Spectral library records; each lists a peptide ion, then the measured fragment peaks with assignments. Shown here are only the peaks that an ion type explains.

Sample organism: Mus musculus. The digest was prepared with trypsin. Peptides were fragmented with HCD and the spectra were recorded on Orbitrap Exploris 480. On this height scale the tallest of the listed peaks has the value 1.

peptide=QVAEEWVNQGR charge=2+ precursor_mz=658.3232
159.0910;0.054 = Imm-W
173.0921;0.043 = internal AE-CO
175.1186;0.056 = y1
200.1395;0.459 = a2
201.0867;0.191 = internal AE
210.1237;0.144 = b2-H2O
211.1083;0.042 = b2-NH3
228.1338;0.147 = b2
232.1402;0.076 = y2
243.1093;0.020 = internal NQ
259.0930;0.054 = internal EE
281.1602;0.084 = b3-H2O
282.1454;0.091 = b3-NH3
299.1724;0.063 = b3
312.1203;0.022 = internal AEE-H2O
330.1292;0.096 = internal AEE
343.1700;0.020 = y3-NH3
360.1984;0.069 = y3
410.2033;0.060 = b4-H2O
411.1846;0.064 = b4-NH3
457.2159;0.065 = y4-NH3
474.2417;0.326 = y4
539.2482;0.053 = b5-H2O
540.2303;0.053 = b5-NH3
556.2834;0.037 = y5-NH3
573.3104;0.375 = y5
649.3172;0.362 = parent-H2O^2+
726.3091;0.043 = b6-NH3
742.3641;0.039 = y6-NH3
759.3898;0.572 = y6
870.4282;0.060 = y7-H2O
888.4326;0.404 = y7
999.4656;0.040 = y8-H2O
1000.4567;0.033 = y8-NH3
1017.4742;0.317 = y8
1088.5126;1.000 = y9
1187.5696;0.072 = y10
Probability: 0.99